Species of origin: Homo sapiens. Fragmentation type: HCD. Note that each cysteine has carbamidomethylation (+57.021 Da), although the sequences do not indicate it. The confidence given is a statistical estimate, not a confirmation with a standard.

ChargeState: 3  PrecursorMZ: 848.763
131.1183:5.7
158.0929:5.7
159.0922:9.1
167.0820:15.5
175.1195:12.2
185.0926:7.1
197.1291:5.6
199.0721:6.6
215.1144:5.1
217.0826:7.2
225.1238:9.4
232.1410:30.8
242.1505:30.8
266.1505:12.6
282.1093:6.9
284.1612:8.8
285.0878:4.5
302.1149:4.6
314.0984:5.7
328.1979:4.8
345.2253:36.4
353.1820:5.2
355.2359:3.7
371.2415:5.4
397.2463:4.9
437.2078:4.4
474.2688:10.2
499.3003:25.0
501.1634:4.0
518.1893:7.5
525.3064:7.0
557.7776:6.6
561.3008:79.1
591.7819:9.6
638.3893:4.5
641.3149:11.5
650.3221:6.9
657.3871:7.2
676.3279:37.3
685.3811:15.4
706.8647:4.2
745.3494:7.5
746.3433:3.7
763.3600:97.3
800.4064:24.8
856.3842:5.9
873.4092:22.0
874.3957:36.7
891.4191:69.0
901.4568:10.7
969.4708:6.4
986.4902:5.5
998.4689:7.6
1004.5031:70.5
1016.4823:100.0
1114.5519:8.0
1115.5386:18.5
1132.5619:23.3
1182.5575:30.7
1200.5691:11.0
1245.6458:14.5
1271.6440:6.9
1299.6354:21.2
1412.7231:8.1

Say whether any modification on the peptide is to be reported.
No, none to report.

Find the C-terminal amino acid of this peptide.
Arginine (R)

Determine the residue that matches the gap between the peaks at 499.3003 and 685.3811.
The observed gap, 186.0808, agrees with the residue mass of tryptophan (W), 186.0793.

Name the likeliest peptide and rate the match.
{"RTLQWDTDPSVLQLQSDSELGR": "99%"}

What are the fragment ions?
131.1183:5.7 unassigned
158.0929:5.7 y1-NH3
159.0922:9.1 immonium W
167.0820:15.5 internal-PS-H2O
175.1195:12.2 y1
185.0926:7.1 internal-PS
197.1291:5.6 unassigned
199.0721:6.6 internal-DT-H2O
215.1144:5.1 y2-NH3
217.0826:7.2 internal-DT
225.1238:9.4 unassigned
232.1410:30.8 y2
242.1505:30.8 internal-LQ
266.1505:12.6 internal-PSV-H2O
282.1093:6.9 unassigned
284.1612:8.8 internal-PSV
285.0878:4.5 unassigned
302.1149:4.6 internal-WD
314.0984:5.7 unassigned
328.1979:4.8 y3-NH3
345.2253:36.4 y3
353.1820:5.2 unassigned
355.2359:3.7 internal-LQL
371.2415:5.4 b3
397.2463:4.9 internal-PSVL
437.2078:4.4 y8-H2O²⁺
474.2688:10.2 y4
499.3003:25.0 b4
501.1634:4.0 unassigned
518.1893:7.5 internal-WDTD
525.3064:7.0 internal-PSVLQ
557.7776:6.6 y10-H2O²⁺
561.3008:79.1 y5
591.7819:9.6 b10-H2O²⁺
638.3893:4.5 internal-PSVLQL
641.3149:11.5 b11-H2O²⁺
650.3221:6.9 b11²⁺
657.3871:7.2 a5
676.3279:37.3 y6
685.3811:15.4 b5
706.8647:4.2 b12²⁺
745.3494:7.5 y7-H2O
746.3433:3.7 unassigned
763.3600:97.3 y7
800.4064:24.8 b6
856.3842:5.9 unassigned
873.4092:22.0 y8-H2O
874.3957:36.7 y8-NH3
891.4191:69.0 y8
901.4568:10.7 b7
969.4708:6.4 unassigned
986.4902:5.5 y9-H2O
998.4689:7.6 b8-H2O
1004.5031:70.5 y9
1016.4823:100.0 b8
1114.5519:8.0 y10-H2O
1115.5386:18.5 y10-NH3
1132.5619:23.3 y10
1182.5575:30.7 b10-H2O
1200.5691:11.0 b10
1245.6458:14.5 y11
1271.6440:6.9 a11
1299.6354:21.2 b11
1412.7231:8.1 b12

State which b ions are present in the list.
b3, b4, b5, b6, b7, b8, b10, b11 and b12.